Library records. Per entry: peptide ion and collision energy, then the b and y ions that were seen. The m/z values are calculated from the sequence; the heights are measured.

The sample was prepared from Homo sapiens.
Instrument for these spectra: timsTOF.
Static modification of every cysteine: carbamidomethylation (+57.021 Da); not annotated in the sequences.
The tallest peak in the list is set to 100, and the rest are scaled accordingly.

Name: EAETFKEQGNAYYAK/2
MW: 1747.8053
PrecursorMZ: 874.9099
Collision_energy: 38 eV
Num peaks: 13
381.213 100 y3
431.177 25 b4
578.246 90 b5
615.314 22 y5
729.357 49 y6
786.378 33 y7
835.383 40 b7
914.437 28 y8
1020.463 83 b9
1043.479 47 y9
1171.574 39 y10
1531.670 20 b13
1602.707 19 b14

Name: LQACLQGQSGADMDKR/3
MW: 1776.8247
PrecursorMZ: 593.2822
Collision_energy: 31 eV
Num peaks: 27
242.150 81 b2
303.214 76 y2
313.187 62 b3
368.176 47 y6^2
396.687 57 y7^2
418.241 28 y3
440.203 76 y8^2
473.218 58 b4
504.232 69 y9^2
532.743 74 y10^2
549.281 34 y4
586.302 58 b5
596.772 40 y11^2
653.314 48 y12^2
664.308 33 y5
714.360 33 b6
733.330 26 y13^2
735.345 37 y6
768.848 100 y14^2
771.382 58 b7
792.367 24 y7
832.878 52 y15^2
879.399 63 y8
1007.457 16 y9
1064.479 58 y10
1192.537 31 y11
1305.622 19 y12

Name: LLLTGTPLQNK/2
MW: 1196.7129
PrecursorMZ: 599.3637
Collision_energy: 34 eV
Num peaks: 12
227.175 46 b2
261.156 30 y2
389.214 54 y3
441.307 48 b4
502.298 23 y4
599.351 100 y5
599.376 23 b6
700.399 53 y6
757.420 25 y7
858.468 81 y8
971.552 52 y9
1084.636 44 y10

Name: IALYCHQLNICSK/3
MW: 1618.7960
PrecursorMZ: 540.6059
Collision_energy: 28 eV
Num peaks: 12
394.175 29 y3
500.256 81 y8^2
507.260 46 y4
580.271 100 y9^2
621.302 35 y5
621.307 23 b5
661.803 57 y10^2
718.345 65 y11^2
734.387 37 y6
753.863 89 y12^2
886.424 33 b7
1159.535 32 y9

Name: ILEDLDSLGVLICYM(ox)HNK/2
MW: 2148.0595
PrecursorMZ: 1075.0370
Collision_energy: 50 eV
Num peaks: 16
398.215 99 y3
471.245 91 b4
584.329 67 b5
699.356 73 b6
708.313 75 y5
786.388 39 b7
868.344 78 y6
899.472 91 b8
956.494 84 b9
981.428 43 y7
1094.512 100 y8
1168.646 88 b11
1193.581 65 y9
1250.602 71 y10
1281.730 75 b12
1363.686 33 y11

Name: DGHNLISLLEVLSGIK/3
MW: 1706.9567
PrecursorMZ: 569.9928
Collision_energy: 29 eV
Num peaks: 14
404.250 50 y4
425.725 61 b8^2
517.334 89 y5
537.242 52 b5
616.403 60 y6
650.326 100 b6
737.358 61 b7
745.445 45 y7
781.433 52 b15^2
850.442 24 b8
858.529 39 y8
971.614 33 y9
1058.646 57 y10
1092.568 22 b10

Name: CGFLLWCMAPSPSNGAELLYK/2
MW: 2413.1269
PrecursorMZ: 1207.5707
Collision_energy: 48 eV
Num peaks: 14
310.176 57 y2
365.128 34 b3
423.260 75 y3
478.212 84 b4
536.344 60 y4
591.296 99 b5
665.387 69 y5
777.375 100 b6
793.445 48 y7
1068.446 55 b8
1091.573 27 y10
1139.484 23 b9
1275.658 41 y12
1346.695 45 y13

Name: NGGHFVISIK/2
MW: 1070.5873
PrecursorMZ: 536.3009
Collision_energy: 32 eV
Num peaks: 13
260.197 46 y2
347.229 52 y3
366.152 43 b4
460.313 28 y4
513.220 22 b5
559.381 44 y5
612.289 34 b6
706.450 100 y6
725.373 76 b7
812.405 59 b8
843.509 30 y7
900.530 9 y8
957.552 32 y9

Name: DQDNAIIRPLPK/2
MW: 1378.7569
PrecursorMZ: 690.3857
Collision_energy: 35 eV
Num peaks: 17
244.093 37 b2
244.166 56 y2
357.250 25 y3
359.120 43 b3
454.302 43 y4
473.163 19 b4
544.200 58 b5
610.404 74 y5
657.284 54 b6
723.488 100 y6
770.368 23 b7
836.572 32 y7
907.609 26 y8
926.469 53 b8
1021.652 26 y9
1136.606 22 b10
1136.679 26 y10

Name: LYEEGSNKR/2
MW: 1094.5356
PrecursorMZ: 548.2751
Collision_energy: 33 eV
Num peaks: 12
277.155 12 b2
303.214 3 y2
406.197 6 b3
417.257 10 y3
504.289 2 y4
535.240 1 b4
561.310 32 y5
592.261 2 b5
690.353 52 y6
819.396 100 y7
921.431 1 b8
982.459 16 y8

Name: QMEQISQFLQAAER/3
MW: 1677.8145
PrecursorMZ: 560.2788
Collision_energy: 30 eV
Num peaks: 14
344.193 50 y6^2
375.199 55 y3
389.149 51 b3
446.236 22 y4
517.208 55 b4
574.294 70 y5
630.292 45 b5
687.378 100 y6
717.324 39 b6
834.447 23 y7
845.382 31 b7
962.505 14 y8
992.451 13 b8
1105.535 10 b9